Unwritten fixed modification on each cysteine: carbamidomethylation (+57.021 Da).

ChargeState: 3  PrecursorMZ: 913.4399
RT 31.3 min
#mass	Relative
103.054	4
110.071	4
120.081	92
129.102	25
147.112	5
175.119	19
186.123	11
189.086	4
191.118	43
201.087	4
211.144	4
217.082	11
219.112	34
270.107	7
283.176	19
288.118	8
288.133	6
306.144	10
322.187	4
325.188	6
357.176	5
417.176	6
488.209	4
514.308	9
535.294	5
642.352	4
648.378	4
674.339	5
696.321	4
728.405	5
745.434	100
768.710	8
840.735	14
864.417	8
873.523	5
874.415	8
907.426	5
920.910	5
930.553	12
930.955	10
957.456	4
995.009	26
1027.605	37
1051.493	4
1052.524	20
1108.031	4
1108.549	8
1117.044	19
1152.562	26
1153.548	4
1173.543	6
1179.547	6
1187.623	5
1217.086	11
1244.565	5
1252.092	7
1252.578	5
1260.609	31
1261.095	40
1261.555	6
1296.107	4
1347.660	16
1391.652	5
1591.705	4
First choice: FASEAEDKIREDCCPGKPLNVFR [high]
Modifications: only the fixed ones
Molecular formula: C117H184N34O38S2
Calculated monoisotopic mass: 2737.2952 Da
Explained intensity: 84%
Backbone bonds with an ion: 20 of 22
Protein: Leucine--tRNA ligase, cytoplasmic (LARS1, Q9P2J5)
Residues: 1040-1062
Measured neutral mass: 2737.298 Da
Assignments:
120.081: Imm-F
175.119: y1
186.123: internal GK
189.086: internal SE-CO
191.118: a2
201.087: internal EA
211.144: internal PL
217.082: internal SE
219.112: b2
270.107: internal ASE-H2O
283.176: internal PGK
288.118: internal ASE
288.133: b3-H2O
306.144: b3
322.187: y2
325.188: internal PLN
417.176: b4-H2O
488.209: b5-H2O
514.308: y9(2+)
535.294: y4
648.378: y5
674.339: y11(2+)
696.321: b12(2+)
728.405: y6-NH3
745.434: y6
840.735: y21(3+)
864.417: y22(3+)
873.523: y7
874.415: y14(2+)
907.426: parent-H2O(3+)
930.553: y8
930.955: y15(2+)
995.009: y16(2+)
1027.605: y9
1052.524: y17(2+)
1108.031: y18-H2O(2+)
1108.549: y18-NH3(2+)
1117.044: y18(2+)
1152.562: y19(2+)
1187.623: y10
1217.086: y20(2+)
1252.092: y21-NH3(2+)
1260.609: y21(2+)
1296.107: y22(2+)
1347.660: y11
1391.652: b12
1591.705: y13

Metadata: The specimen is from Homo sapiens. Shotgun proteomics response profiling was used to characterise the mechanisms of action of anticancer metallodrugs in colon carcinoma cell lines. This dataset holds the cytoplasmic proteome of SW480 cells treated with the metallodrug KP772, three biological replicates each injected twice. Sample details: strain: SW480; material: cells; extract: cytoplasmic fraction; treatment: KP772; method: shotgun LC-MS/MS, Q Exactive. Enzyme used for proteolysis: trypsin. Fragmentation by HCD.